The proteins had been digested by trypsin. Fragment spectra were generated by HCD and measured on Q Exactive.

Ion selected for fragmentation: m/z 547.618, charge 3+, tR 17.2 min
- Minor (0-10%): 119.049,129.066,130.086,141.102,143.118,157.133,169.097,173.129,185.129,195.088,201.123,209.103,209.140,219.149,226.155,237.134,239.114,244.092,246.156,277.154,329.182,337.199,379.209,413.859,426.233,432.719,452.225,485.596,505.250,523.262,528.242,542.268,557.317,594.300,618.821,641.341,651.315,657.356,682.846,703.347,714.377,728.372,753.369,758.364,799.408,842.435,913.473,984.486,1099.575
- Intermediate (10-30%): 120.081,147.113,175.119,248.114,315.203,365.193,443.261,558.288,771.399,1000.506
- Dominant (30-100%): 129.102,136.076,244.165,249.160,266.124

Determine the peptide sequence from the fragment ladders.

The precursor at m/z 547.618 with charge 3+ has a neutral mass of 1639.832 Da.

y ladder as read from the C-terminus, with water plus a proton (19.018) as the base:
y1 147.113: +128.095 = K
y2 244.165: +97.052 = P
y3 315.203: +71.038 = A
y4 443.261: +128.058 = Q
y5 558.288: +115.027 = D
y6 657.356: +99.068 = V
y7 714.377: +57.021 = G
y8 771.399: +57.022 = G
y9 842.435: +71.036 = A
y10 913.473: +71.038 = A
y11 1000.506: +87.033 = S
y12 1099.575: +99.069 = V
Mass difference, last y ion to MH+: 541.26 = a gap, left open

From a start of one proton (1.007), the b ions read from the N-terminal end:
b2 277.154: +276.147 = a gap that may be L/I + Y (this step gives no order)
b ion 542.268: +265.114 = a gap that may be H + Q (this step gives no order)
b ion 641.341: +99.073 = V
b ion 728.372: +87.031 = S
b ion 799.408: +71.036 = A
b ion 984.486: +185.078 = a gap that may be A + N, or G + Q (this step gives no order)

So far the sequence reads [276.147 Da][265.114 Da]VSAAGGVDQAPK, with masses in place of the unread parts.

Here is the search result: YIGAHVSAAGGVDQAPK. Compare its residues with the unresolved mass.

276.147 = YI (calculated 276.147)
265.114 = GAH (calculated 265.117)
The peptide's calculated mass is 1639.832 Da.

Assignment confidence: 99%
Fragment ions: 129.066 is internal-GA; 129.102 is y1-H2O; 130.086 is y1-NH3; 136.076 is Y immonium; 141.102 is internal-AP-CO; 147.113 is y1; 169.097 is internal-AP; 209.103 is internal-AH; 209.140 is internal-HV-CO; 226.155 is y2-H2O; 237.134 is internal-HV; 244.092 is internal-DQ; 244.165 is y2; 249.160 is a2; 266.124 is internal-GAH; 277.154 is b2; 315.203 is y3; 329.182 is y6²⁺; 365.193 is internal-GAHV; 379.209 is internal-IGAH; 426.233 is y4-NH3; 443.261 is y4; 542.268 is b5; 558.288 is y5; 618.821 is y13²⁺; 641.341 is b6; 657.356 is y6; 682.846 is y15²⁺; 714.377 is y7; 728.372 is b7; 771.399 is y8; 799.408 is b8; 842.435 is y9; 913.473 is y10; 984.486 is b11; 1000.506 is y11; 1099.575 is y12